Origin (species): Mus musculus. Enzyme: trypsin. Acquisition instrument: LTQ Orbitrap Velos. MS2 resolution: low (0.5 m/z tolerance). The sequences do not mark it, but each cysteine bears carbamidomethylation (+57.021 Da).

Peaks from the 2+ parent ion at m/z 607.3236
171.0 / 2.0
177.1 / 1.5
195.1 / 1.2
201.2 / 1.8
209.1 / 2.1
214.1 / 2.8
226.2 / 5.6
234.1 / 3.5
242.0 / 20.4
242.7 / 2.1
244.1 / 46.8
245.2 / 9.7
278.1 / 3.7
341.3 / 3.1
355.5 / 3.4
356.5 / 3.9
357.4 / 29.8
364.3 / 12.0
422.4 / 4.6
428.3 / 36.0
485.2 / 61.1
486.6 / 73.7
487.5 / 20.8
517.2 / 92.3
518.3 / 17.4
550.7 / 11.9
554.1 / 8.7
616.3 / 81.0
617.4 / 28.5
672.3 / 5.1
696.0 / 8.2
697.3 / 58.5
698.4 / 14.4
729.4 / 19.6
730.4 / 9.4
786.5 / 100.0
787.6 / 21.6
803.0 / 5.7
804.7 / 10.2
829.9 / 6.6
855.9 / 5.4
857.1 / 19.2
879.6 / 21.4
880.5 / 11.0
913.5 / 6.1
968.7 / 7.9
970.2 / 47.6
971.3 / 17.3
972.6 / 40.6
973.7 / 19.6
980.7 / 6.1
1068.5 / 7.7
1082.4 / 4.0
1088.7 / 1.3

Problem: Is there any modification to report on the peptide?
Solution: Yes, the peptide bears acetylation on the N-terminus.

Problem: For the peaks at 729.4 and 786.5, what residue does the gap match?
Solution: Peak-to-peak difference 57.1; matches glycine (G), residue mass 57.0.

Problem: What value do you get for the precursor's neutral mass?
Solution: 1212.633 Da; that is (m/z − 1.00728) times 2.

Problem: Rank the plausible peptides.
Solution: {"(+42.01)-AGAWGLVCIPK": 0.99}

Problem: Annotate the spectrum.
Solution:
- 244.1: y2
- 357.4: y3
- 517.2: y4
- 616.3: y5
- 729.4: y6
- 786.5: y7
- 972.6: y8
- 486.6: y8++
- 550.7: y10++
- 171.0: b2
- 242.0: b3
- 428.3: b4
- 485.2: b5
- 697.3: b7
- 857.1: b8
- 970.2: b9
- 226.2: y2-H2O
- 214.1: a3
- 518.3: y4 iso1
- 617.4: y5 iso1
- 698.4: b7 iso1
- 730.4: y6 iso1
- 787.6: y7 iso1
- 971.3: b9 iso1
- 973.7: y8 iso1

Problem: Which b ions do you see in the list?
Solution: b2, b3, b4, b5, b7, b8 and b9.

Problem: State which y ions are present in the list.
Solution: y2, y3, y4, y5, y6, y7, y8 and y10.

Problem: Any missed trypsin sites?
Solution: Zero.